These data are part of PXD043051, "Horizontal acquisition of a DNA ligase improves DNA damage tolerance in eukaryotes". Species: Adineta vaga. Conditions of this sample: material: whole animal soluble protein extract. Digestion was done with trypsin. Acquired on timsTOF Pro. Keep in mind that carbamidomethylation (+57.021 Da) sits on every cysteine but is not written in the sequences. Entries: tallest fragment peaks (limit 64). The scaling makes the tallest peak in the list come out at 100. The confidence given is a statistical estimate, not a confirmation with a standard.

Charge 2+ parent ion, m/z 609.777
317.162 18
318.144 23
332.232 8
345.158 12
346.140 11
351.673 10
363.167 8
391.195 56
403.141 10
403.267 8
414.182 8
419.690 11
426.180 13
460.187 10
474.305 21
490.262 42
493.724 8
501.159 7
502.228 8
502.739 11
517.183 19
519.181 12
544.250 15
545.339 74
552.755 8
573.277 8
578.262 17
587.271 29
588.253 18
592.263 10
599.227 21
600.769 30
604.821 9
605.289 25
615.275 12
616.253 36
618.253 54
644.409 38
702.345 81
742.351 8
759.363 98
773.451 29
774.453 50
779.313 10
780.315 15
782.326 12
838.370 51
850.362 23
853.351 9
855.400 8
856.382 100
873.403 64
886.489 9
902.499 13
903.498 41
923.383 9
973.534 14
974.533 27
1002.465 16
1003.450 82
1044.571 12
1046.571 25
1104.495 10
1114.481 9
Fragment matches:
  391.195 y3+
  490.262 y4+
  605.289 y5+
  702.345 y6+
  351.673 y6++
  759.363 y7+
  856.382 y8+
  1003.450 y9+
  502.228 y9++
  1104.495 y10+
  552.755 y10++
  363.167 b3+
  460.187 b4+
  838.370 y8-H2O+
  419.690 y8-H2O++
  345.158 b3-H2O+
  346.140 b3-NH3+
  600.769 p-H2O++
Ranked matches:
1. NTFN[-17.0265]GPDVTDR (likely)